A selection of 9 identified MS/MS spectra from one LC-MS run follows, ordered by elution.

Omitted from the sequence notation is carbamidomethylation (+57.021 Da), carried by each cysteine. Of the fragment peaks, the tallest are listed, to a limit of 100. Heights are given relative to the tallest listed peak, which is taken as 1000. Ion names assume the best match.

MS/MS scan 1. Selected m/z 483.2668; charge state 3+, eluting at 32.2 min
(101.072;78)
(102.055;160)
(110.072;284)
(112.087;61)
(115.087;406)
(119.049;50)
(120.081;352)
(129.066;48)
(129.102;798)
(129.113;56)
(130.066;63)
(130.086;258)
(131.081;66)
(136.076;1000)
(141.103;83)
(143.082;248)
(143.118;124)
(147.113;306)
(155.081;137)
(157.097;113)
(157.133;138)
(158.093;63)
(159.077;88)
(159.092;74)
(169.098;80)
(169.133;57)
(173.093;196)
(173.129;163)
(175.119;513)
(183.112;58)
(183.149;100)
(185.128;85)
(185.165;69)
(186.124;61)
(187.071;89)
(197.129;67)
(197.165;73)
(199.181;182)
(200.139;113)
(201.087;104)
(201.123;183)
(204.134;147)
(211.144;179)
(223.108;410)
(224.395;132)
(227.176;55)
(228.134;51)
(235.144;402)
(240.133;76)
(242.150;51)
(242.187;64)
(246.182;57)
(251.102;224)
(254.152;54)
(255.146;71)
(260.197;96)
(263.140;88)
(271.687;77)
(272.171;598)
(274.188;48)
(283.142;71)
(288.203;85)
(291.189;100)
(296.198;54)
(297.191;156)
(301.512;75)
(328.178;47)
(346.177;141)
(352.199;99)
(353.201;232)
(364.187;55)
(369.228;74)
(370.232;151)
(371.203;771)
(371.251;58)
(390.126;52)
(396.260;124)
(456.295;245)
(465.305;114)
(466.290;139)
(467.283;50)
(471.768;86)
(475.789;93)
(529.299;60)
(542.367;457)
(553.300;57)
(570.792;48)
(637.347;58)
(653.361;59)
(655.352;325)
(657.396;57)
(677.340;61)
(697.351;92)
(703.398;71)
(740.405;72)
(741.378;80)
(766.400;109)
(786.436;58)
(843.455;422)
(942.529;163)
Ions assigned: 147.11 = y1 +K | 246.18 = y2 +V | 542.37 = y5 +PAK | 271.69 = y5++ | 657.40 = y6 +D | 786.44 = y7 +E | 843.46 = y8 +G | 942.53 = y9 +V | 471.77 = y9++ | 553.30 = y10++ +Y | 653.36 = y12++ +LS | 143.08 = b2 +AA | 129.10 = y1-H2O | 130.09 = y1-NH3 | 115.09 = a2 | 297.19 = internal PAK | 346.18 = internal LSY-H2O | 364.19 = internal LSY | 396.26 = internal PAKV | 102.06 = imm E | 136.08 = imm Y
Best candidate: AALSYVGEDPAKVK 0.99
Bonds covered: 9 of 13; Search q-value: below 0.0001

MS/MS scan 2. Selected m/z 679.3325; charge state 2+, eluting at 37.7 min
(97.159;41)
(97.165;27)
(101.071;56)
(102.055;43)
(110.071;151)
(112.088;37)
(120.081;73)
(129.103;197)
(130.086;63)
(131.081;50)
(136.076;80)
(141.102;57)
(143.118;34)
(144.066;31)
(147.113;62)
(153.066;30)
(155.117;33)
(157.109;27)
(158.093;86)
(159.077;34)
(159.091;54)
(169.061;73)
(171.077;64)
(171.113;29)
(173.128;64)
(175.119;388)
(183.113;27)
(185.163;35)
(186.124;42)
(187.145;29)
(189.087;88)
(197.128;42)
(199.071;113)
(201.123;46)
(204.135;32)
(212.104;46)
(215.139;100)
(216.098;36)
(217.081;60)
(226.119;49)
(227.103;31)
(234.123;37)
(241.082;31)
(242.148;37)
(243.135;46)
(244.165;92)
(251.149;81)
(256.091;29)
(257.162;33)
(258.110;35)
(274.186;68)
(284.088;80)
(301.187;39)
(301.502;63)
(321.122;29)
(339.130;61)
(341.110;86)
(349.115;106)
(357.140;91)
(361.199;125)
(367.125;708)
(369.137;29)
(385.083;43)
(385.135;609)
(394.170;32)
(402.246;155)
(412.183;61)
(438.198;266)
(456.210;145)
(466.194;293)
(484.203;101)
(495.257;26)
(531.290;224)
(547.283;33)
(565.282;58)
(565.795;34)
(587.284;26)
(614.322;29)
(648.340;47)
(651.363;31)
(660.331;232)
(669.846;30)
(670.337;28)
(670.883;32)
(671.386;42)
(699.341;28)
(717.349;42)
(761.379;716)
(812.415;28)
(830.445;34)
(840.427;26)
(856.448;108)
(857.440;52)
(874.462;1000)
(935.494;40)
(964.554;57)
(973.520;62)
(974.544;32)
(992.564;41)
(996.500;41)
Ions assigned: 175.12 = y1 +R | 274.19 = y2 +V | 402.25 = y3 +Q | 531.29 = y4 +E | 660.33 = y5 +E | 761.38 = y6 +T | 874.46 = y7 +L | 169.06 = b2 +[-17.0265]-QG | 284.09 = b3 +D | 385.14 = b4 +T | 484.20 = b5 +V | 157.11 = y1-H2O | 158.09 = y1-NH3 | 257.16 = y2-NH3 | 856.45 = y7-H2O | 857.44 = y7-NH3 | 367.13 = b4-H2O | 466.19 = b5-H2O | 256.09 = a3 | 357.14 = a4 | 456.21 = a5 | 173.13 = internal TV-CO | 183.11 = internal TV-H2O | 187.15 = internal LT-CO | 189.09 = internal DT-CO | 197.13 = internal LT-H2O | 199.07 = internal DT-H2O | 201.12 = internal TV | 215.14 = internal LT | 217.08 = internal DT | 258.11 = internal EQ | 101.07 = imm Q | 102.06 = imm E | 112.09 = imm R-NH3
Best candidate: [-17.0265]-QGDTVLTEEQVR 0.99
Bonds covered: 10 of 11; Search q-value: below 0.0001

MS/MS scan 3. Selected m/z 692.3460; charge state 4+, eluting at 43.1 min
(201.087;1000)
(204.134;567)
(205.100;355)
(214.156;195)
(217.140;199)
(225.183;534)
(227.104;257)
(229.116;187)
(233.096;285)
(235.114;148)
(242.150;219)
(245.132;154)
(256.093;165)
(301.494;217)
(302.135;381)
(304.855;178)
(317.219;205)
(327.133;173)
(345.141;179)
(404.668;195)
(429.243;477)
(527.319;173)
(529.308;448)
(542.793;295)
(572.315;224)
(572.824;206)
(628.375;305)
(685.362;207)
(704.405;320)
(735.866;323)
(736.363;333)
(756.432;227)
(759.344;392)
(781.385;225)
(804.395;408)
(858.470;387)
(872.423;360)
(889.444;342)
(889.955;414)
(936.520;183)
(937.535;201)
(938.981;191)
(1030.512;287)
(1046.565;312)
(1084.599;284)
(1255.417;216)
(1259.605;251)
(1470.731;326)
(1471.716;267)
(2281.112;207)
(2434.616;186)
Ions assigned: 204.13 = y2 +GK | 317.22 = y3 +I | 858.47 = y7 | 572.32 = y9++ +ER | 1470.73 = y12 +PDD | 735.87 = y12++ | 804.40 = y13++ +H | 889.44 = y15++ +AV | 938.98 = y16++ +V | 201.09 = b2 +AE | 302.14 = b3 +T | 242.15 = internal AVA | 345.14 = internal GDTA | 736.36 = y12++ 13C
Best candidate: AETMLGDTAVAVHPDDERYQHLIGK 0.90
Bonds covered: 10 of 24; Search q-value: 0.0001

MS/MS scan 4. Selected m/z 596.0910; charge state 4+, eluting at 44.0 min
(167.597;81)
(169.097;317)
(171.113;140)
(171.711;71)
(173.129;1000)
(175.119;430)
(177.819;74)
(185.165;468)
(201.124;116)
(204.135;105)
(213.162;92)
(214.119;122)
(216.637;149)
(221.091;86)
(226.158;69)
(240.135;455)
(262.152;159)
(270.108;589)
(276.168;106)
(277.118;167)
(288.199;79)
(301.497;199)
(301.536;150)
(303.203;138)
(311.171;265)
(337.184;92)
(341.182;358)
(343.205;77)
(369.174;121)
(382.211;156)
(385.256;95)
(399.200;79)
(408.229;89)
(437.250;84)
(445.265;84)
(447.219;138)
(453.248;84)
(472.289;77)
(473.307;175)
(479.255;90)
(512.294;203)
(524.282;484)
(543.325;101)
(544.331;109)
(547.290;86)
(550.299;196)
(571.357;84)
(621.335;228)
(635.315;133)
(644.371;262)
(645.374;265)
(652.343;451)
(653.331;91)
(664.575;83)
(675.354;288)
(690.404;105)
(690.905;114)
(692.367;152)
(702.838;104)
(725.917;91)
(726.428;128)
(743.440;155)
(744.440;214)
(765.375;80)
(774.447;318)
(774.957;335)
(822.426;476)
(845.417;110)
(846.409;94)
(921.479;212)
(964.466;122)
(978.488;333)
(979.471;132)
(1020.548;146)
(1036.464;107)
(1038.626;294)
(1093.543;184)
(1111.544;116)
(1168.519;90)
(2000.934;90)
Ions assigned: 175.12 = y1 +R | 288.20 = y2 +L | 385.26 = y3 +P | 472.29 = y4 +S | 571.36 = y5 +V | 1038.63 = y9 | 690.40 = y13++ | 725.92 = y14++ +A | 774.45 = y15++ +P | 214.12 = b3 +AAA | 311.17 = b4 +P | 382.21 = b5 +A | 479.26 = b6 +P | 550.30 = b7 +A | 621.34 = b8 +A | 692.37 = b9 +A | 690.91 = y13++ 13C
Best candidate: AAAPAPAAAAAPAAAQAPKLEVSPLR 0.99
Bonds covered: 16 of 25; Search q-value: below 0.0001

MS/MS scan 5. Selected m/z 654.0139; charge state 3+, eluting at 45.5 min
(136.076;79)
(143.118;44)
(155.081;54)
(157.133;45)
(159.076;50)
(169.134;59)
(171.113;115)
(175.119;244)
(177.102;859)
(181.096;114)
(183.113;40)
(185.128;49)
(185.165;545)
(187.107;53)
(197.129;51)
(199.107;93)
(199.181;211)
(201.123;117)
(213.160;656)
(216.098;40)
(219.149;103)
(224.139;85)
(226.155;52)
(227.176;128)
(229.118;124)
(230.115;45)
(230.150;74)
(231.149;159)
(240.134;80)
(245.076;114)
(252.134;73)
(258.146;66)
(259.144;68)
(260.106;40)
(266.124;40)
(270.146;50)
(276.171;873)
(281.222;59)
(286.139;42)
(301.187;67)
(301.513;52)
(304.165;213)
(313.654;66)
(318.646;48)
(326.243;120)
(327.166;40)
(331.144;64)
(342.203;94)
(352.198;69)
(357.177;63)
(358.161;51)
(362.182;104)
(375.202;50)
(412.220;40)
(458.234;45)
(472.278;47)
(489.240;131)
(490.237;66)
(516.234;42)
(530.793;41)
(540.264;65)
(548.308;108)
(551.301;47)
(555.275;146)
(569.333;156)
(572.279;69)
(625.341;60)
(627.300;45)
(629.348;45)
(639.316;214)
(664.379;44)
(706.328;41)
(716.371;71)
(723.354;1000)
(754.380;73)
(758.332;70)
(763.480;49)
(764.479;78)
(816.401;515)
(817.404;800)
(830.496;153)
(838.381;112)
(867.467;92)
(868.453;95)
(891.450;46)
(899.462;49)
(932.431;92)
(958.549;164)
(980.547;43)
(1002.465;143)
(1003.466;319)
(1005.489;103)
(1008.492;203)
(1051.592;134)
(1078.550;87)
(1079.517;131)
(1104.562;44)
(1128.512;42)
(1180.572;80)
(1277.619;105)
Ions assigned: 175.12 = y1 +R | 304.17 = y2 +E | 489.24 = y4 +GQ | 313.65 = y5++ +H | 723.35 = y6 +P | 362.18 = y6++ | 838.38 = y7 +D | 1008.49 = y9 +GL | 1079.52 = y10 +A | 540.26 = y10++ | 1180.57 = y11 +T | 1277.62 = y12 +P | 639.32 = y12++ | 213.16 = b2 +VL | 326.24 = b3 +I | 706.33 = y6-NH3 | 185.17 = a2 | 230.12 = internal TAG | 252.13 = internal PTA-H2O | 270.15 = internal PTA | 286.14 = internal GLD | 327.17 = internal PTAG | 342.20 = internal ILD | 357.18 = internal AGLD | 358.16 = internal LDE | 555.28 = internal PTAGLD
Best candidate: VLILDEPTAGLDPHGQER 0.99
Bonds covered: 12 of 17; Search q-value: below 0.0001

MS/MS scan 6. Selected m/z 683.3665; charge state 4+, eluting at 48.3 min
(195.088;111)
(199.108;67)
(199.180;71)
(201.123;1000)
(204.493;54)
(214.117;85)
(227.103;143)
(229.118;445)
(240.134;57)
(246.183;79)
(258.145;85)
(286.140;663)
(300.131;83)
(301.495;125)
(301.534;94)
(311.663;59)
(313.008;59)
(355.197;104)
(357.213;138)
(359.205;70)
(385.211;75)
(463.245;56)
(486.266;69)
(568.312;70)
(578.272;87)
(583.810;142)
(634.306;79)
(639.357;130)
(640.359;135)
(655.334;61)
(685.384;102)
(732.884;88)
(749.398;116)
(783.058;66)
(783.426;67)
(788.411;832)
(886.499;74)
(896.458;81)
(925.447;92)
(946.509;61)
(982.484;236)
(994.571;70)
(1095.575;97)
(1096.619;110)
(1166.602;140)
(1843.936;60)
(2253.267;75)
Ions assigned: 578.27 = y6 | 788.41 = y8 +PI | 463.25 = y9++ +H | 982.48 = y10 +G | 1095.58 = y11 +L | 1166.60 = y12 +A | 583.81 = y12++ | 640.36 = y13++ +I | 732.88 = y16++ +GGA | 896.46 = y19++ +NVN | 229.12 = b2 +DL | 286.14 = b3 +G | 385.21 = b4 +V | 568.31 = b11-NH3++ | 201.12 = a2 | 258.15 = a3 | 357.21 = a4 | 195.09 = internal GH | 199.11 = internal TP | 214.12 = internal VN | 227.10 = internal PE | 300.13 = internal NGGA | 355.20 = internal PEK
Best candidate: DLGVTPEKVNVNGGAIALGHPIGMSGAR 0.90
Bonds covered: 12 of 27; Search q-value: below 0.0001

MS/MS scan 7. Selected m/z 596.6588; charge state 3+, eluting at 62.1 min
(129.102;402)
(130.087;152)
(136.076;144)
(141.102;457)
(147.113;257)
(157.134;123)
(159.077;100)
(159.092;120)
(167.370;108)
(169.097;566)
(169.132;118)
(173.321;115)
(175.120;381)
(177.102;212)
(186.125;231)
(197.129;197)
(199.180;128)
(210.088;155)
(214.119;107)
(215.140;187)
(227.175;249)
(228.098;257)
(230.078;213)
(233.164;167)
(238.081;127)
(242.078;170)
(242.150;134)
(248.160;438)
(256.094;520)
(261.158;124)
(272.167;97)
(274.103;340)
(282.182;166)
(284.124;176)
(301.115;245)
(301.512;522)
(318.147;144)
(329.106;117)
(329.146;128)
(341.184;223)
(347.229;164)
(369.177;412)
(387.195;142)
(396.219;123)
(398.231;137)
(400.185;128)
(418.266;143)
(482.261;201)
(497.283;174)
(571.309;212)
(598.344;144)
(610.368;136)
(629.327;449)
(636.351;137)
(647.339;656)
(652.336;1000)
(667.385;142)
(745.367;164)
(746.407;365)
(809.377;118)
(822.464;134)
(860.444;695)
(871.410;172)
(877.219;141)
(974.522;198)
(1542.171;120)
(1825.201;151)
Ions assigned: 147.11 = y1 +K | 248.16 = y2 +T | 347.23 = y3 +V | 418.27 = y4 +A | 746.41 = y7 +VND | 860.44 = y8 +N | 571.31 = y11++ +PAI | 274.10 = b3 +DGT | 647.34 = b6 +LLF | 129.10 = y1-H2O | 130.09 = y1-NH3 | 256.09 = b3-H2O | 369.18 = b4-H2O | 482.26 = b5-H2O | 629.33 = b6-H2O | 282.18 = internal PAI | 301.12 = internal NDA | 329.15 = internal VND | 400.19 = internal VNDA
Best candidate: DGTLLFPAINVNDAVTK 0.99
Bonds covered: 8 of 16; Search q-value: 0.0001

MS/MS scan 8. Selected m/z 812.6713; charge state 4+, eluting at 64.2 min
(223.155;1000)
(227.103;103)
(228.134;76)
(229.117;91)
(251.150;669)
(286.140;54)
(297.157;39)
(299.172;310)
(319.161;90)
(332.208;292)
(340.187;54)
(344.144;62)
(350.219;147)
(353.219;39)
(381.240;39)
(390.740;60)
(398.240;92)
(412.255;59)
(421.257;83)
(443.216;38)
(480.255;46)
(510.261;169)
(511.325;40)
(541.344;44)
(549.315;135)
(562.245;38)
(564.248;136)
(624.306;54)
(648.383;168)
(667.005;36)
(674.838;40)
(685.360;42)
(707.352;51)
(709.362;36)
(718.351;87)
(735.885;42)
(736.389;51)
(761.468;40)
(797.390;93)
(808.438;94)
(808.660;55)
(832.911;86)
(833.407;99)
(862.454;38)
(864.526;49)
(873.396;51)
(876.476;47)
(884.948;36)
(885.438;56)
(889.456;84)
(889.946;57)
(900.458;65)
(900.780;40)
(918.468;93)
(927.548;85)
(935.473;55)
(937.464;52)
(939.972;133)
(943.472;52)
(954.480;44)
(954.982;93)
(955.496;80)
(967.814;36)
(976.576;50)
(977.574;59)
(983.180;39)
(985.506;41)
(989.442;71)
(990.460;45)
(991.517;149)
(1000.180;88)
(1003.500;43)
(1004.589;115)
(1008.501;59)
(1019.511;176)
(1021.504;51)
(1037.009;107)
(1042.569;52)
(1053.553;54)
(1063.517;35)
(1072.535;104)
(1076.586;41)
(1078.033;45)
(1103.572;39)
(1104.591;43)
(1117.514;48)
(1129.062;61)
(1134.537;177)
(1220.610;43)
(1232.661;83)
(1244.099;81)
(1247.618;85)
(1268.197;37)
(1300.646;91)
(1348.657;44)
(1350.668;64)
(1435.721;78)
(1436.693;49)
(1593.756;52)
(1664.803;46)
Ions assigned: 319.16 = y3 +GDK | 562.25 = y6 +GGE | 718.35 = y7 +R | 918.47 = y9 +SI | 1019.51 = y10 +T | 510.26 = y10++ | 1134.54 = y11 +D | 1247.62 = y12 +L | 624.31 = y12++ | 1348.66 = y13 +T | 674.84 = y13++ | 1435.72 = y14 +S | 1593.76 = y16 +SA | 797.39 = y16++ | 1664.80 = y17 +A | 832.91 = y17++ | 889.46 = y18++ +L | 939.97 = y19++ +T | 1008.50 = y20++ +H | 1037.01 = y21++ +G | 1072.54 = y22++ +A | 1129.06 = y23++ +I | 1244.10 = y25++ +DD | 1300.65 = y26++ +I | 900.46 = y27+++ +V | 251.15 = b2 +HI | 350.22 = b3 +V | 421.26 = b4 +A | 549.32 = b5 +Q | 648.38 = b6 +V | 761.47 = b7 +I | 381.24 = b7++ | 991.52 = b9 +DD | 1104.59 = b10 +I | 1232.66 = b12 +AG | 685.36 = b13++ +H | 735.89 = b14++ +T | 1117.51 = y11-NH3 | 709.36 = y14-H2O++ | 1063.52 = y22-H2O++ | 332.21 = b3-H2O | 862.45 = b17-H2O++ | 223.16 = a2 | 228.13 = internal QV | 229.12 = internal ID | 299.17 = internal VAQ | 344.14 = internal IDD | 398.24 = internal VAQV | 412.26 = internal IVAQ | 443.22 = internal VIDD | 736.39 = b14++ 13C | 833.41 = y17++ 13C
Best candidate: HIVAQVIDDIAGHTLASASTLDTSIRGGEGDK 0.99
Bonds covered: 23 of 31; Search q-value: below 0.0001

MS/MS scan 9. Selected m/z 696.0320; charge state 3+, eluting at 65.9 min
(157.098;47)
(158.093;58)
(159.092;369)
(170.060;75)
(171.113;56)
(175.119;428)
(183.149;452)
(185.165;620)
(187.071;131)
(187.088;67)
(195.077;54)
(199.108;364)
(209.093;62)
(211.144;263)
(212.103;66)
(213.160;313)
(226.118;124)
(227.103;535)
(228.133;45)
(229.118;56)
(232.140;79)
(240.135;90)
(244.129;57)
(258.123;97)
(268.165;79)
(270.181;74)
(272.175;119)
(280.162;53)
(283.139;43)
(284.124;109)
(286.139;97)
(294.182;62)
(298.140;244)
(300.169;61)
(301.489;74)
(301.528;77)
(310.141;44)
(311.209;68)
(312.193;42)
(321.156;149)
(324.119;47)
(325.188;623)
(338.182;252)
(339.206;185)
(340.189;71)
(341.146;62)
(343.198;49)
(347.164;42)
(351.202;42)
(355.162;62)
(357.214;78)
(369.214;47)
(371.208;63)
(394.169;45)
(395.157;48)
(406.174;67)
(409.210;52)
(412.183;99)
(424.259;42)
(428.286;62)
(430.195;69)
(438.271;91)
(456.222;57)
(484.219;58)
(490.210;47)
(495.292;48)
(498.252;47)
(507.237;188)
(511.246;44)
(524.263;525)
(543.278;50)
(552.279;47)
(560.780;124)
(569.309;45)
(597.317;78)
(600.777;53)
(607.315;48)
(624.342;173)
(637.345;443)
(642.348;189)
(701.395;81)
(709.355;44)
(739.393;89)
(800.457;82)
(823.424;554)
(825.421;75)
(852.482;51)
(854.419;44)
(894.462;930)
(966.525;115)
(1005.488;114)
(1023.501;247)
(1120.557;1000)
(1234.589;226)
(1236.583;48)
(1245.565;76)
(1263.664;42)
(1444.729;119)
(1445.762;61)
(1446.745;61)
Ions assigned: 175.12 = y1 +R | 338.18 = y2 +Y | 524.26 = y3 +W | 637.35 = y4 +I | 823.42 = y5 +W | 894.46 = y6 +A | 1023.50 = y7 +E | 1120.56 = y8 +P | 560.78 = y8++ | 1234.59 = y9 +N | 1444.73 = y11 +PI | 213.16 = b2 +VL | 270.18 = b3 +G | 357.21 = b4 +S | 642.35 = b7 +VGE | 739.39 = b8 +P | 852.48 = b9 +I | 966.53 = b10 +N | 1263.66 = b13 +PEA | 158.09 = y1-NH3 | 321.16 = y2-NH3 | 507.24 = y3-NH3 | 1005.49 = y7-H2O | 339.21 = b4-H2O | 438.27 = b5-H2O | 495.29 = b6-H2O | 624.34 = b7-H2O | 185.17 = a2 | 157.10 = internal VG | 171.11 = internal LG | 183.15 = internal PI-CO | 187.07 = internal GE | 199.11 = internal EP-CO | 209.09 = internal EP-H2O | 211.14 = internal PI | 212.10 = internal NP | 226.12 = internal GSV-H2O | 227.10 = internal EP | 228.13 = internal IN | 244.13 = internal GSV | 258.12 = internal AW | 272.18 = internal WI-CO | 284.12 = internal GEP | 286.14 = internal VGE | 298.14 = internal PEA | 300.17 = internal WI | 325.19 = internal PIN | 340.19 = internal EPI | 341.15 = internal NPE | 371.21 = internal AWI | 412.18 = internal NPEA | 484.22 = internal PEAW | 159.09 = imm W
Best candidate: VLGSVGEPINPEAWIWYR 0.99
Bonds covered: 14 of 17; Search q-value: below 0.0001

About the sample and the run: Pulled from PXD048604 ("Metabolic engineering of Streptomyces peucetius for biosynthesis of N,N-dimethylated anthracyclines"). The sample was taken from Streptomyces peucetius subsp. caesius. The protease used was trypsin. Acquired on Q Exactive HF with HCD.